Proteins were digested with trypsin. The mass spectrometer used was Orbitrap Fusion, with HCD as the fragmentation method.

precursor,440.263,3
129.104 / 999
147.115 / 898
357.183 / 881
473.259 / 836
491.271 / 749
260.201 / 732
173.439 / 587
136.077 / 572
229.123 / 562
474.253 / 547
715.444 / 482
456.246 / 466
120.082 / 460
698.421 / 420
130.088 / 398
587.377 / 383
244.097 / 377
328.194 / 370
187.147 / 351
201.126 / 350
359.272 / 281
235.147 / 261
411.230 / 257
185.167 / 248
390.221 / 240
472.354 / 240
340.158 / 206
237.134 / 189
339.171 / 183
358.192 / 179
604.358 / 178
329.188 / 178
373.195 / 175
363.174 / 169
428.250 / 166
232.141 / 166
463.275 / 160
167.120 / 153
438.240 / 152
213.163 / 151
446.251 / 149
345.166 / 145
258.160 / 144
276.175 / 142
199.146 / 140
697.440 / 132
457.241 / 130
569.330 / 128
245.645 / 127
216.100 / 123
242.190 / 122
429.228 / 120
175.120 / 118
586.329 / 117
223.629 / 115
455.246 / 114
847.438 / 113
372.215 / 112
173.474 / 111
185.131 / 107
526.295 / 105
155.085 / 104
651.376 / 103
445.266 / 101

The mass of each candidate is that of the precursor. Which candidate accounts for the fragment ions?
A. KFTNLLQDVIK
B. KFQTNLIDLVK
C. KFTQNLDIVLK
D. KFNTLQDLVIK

D (KFNTLQDLVIK). Looking at matched b and y ions, we get 6 for A, 4 for B, 7 for C and 10 for D.

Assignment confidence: high, 99%
Fragment assignments: {"immonium F": 120.082, "y1-H2O": 129.104, "y1-NH3": 130.088, "y1": 147.115, "b4-H2O++": 237.134, "y2-H2O": 242.190, "b2-H2O": 258.160, "y2": 260.201, "b2": 276.175, "internal-DLV": 328.194, "internal-NTL": 329.188, "internal-LQD": 357.183, "b6-NH3++": 358.192, "y3": 359.272, "b3-H2O": 372.215, "b3-NH3": 373.195, "b3": 390.221, "a4": 463.275, "y4": 472.354, "b4-H2O": 473.259, "b4": 491.271, "b5-H2O": 586.329, "y5": 587.377, "b5": 604.358, "y6-H2O": 697.440, "y6-NH3": 698.421, "y6": 715.444, "b7": 847.438}